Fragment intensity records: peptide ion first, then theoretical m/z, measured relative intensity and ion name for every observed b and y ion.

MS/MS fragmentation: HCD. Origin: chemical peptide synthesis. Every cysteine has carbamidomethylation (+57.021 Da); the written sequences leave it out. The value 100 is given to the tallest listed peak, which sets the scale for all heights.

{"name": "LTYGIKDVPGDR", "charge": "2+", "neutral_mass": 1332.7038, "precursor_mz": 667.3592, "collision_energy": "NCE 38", "mz": [543.289, 444.220, 175.119, 658.315, 786.410, 956.516, 215.139, 393.709, 560.293, 435.224, 1119.579, 478.762, 610.817, 899.495, 347.167, 791.430, 1220.627, 450.251, 290.146, 396.219, 890.498, 548.308, 378.202], "i": [100, 68, 50, 47, 40, 26, 20, 16, 16, 13, 13, 10, 9, 8, 4, 3, 2, 2, 2, 2, 1, 1, 1], "ion": ["y5", "y4", "y1", "y6", "y7", "y9", "b2", "y7++", "y10++", "b4", "y10", "y9++", "y11++", "y8", "y3", "b7", "y11", "y8++", "y2", "b7++", "b8", "b5", "b3"]}

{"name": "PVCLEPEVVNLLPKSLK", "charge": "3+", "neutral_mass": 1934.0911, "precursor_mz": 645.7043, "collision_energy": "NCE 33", "mz": [572.377, 599.286, 825.381, 912.588, 924.450, 685.461, 668.914, 197.128, 357.159, 798.545, 1011.656, 147.113, 470.243, 869.992, 347.229, 1336.820, 456.797, 506.332, 1023.518, 1137.561, 1110.724, 260.197, 696.339, 286.692], "i": [100, 79, 57, 56, 46, 41, 30, 27, 26, 22, 22, 21, 16, 15, 15, 14, 10, 9, 9, 7, 6, 6, 5, 4], "ion": ["y5", "b5", "b7", "y8", "b8", "y6", "y12++", "b2", "b3", "y7", "y9", "y1", "b4", "y15++", "y3", "y12", "y8++", "y9++", "b9", "b10", "y10", "y2", "b6", "y5++"]}

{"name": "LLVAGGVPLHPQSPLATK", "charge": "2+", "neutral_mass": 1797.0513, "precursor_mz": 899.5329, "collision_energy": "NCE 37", "mz": [841.478, 227.175, 1188.674, 529.334, 616.366, 511.324, 248.160, 1472.822, 147.113, 326.244, 319.198, 978.537, 1571.890], "i": [100, 98, 49, 26, 25, 19, 17, 17, 14, 14, 14, 13, 10], "ion": ["y8", "b2", "y11", "y5", "y6", "b6", "y2", "y15", "y1", "b3", "y3", "y9", "y16"]}

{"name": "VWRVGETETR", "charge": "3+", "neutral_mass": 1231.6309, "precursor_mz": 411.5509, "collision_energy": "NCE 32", "mz": [567.289, 276.167, 175.119, 474.249, 506.257, 791.389, 405.209, 692.321, 598.346, 727.389, 442.256], "i": [100, 26, 21, 19, 9, 9, 5, 2, 2, 1, 1], "ion": ["y9++", "y2", "y1", "y8++", "y4", "y7", "y3", "y6", "b5", "b6", "b3"]}